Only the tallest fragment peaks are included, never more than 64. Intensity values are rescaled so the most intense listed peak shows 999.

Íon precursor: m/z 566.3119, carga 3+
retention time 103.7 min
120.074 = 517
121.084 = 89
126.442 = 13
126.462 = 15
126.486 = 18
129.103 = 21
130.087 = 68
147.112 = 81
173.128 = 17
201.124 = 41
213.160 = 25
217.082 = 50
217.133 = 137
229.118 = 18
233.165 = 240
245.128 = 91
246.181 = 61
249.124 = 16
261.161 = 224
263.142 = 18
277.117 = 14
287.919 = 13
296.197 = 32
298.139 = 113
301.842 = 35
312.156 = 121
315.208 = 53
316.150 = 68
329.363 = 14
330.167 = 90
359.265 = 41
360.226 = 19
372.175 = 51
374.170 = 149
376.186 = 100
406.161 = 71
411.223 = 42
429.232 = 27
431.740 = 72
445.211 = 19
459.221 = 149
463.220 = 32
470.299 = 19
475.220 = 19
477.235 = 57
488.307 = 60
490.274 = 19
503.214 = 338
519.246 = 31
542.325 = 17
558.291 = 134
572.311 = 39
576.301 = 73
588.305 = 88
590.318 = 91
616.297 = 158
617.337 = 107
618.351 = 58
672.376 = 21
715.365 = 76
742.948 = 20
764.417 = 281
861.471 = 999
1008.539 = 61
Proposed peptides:
1) IFIDTVFPFEEIVK (almost certain)
Mass error: +0.9 ppm
Intensity explained: 64%
Bond coverage: 9 of 13
From protein: Enoyl reductase (ER) domain-containing protein (SMACR_06578, A0A8S8ZW39)
Protein positions: 331-344
Organism: Sordaria macrospora
Precursor neutral mass: 1695.914 Da
Residues the ladder does not order: I1-F2, I3-T5, F9-E10
Fragment assignments: 147.11 y1 | 246.18 y2 | 359.27 y3 | 488.31 y4 | 764.42 y6 | 861.47 y7 | 1008.54 y8 | 261.16 b2 | 590.32 b5 | 129.10 y1-H2O | 130.09 y1-NH3 | 470.30 y4-H2O | 572.31 b5-H2O | 233.17 a2 | 298.14 internal DTV-H2O | 312.16 internal IDT-H2O | 316.15 internal DTV | 330.17 internal IDT | 372.18 internal EEI | 374.17 internal PFE | 376.19 internal FID | 406.16 internal FEE | 429.23 internal IDTV | 463.22 internal DTVF | 477.24 internal FIDT | 503.21 internal PFEE | 519.25 internal FEEI | 616.30 internal PFEEI | 715.37 internal PFEEIV

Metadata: The sample is from Sordaria macrospora. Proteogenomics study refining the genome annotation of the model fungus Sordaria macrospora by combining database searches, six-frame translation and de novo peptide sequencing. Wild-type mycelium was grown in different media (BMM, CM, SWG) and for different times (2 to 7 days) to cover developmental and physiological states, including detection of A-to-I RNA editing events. The protease used was trypsin.